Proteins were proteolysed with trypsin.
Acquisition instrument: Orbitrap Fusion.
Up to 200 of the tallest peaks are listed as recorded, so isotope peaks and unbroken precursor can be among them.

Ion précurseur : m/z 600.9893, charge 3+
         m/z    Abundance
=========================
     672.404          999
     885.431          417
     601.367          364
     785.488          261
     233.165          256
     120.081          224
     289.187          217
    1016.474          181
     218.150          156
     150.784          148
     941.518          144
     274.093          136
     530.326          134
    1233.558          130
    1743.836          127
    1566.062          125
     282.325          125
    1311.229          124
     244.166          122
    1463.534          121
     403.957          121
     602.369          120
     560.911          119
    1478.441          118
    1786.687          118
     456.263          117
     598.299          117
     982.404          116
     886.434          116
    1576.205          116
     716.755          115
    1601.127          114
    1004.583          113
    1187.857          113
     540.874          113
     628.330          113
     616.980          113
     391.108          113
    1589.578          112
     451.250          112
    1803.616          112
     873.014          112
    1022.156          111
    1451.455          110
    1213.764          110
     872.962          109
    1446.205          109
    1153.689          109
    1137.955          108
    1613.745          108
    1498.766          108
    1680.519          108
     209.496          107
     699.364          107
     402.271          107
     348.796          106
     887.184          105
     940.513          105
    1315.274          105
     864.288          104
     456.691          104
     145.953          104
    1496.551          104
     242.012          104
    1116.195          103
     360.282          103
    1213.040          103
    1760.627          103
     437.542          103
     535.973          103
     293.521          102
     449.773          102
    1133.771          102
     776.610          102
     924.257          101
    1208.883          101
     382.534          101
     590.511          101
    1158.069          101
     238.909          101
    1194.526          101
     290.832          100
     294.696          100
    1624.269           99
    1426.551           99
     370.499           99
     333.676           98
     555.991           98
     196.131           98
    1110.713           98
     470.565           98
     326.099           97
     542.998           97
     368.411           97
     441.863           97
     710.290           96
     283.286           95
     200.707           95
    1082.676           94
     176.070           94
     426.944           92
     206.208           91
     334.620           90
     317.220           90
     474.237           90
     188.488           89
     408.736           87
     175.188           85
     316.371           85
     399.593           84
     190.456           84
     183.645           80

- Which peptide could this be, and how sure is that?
  1. IATVQDAADMIAAQIAAK (prob. 99%)

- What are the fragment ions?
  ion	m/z
y2	218.15
y3	289.19
y4	402.27
y5	530.33
b6	628.33
y7	672.40
b7	699.36
y8	785.49
b9	885.43
b9 M+1	886.43
b10	1016.47
y15-NH3	1498.77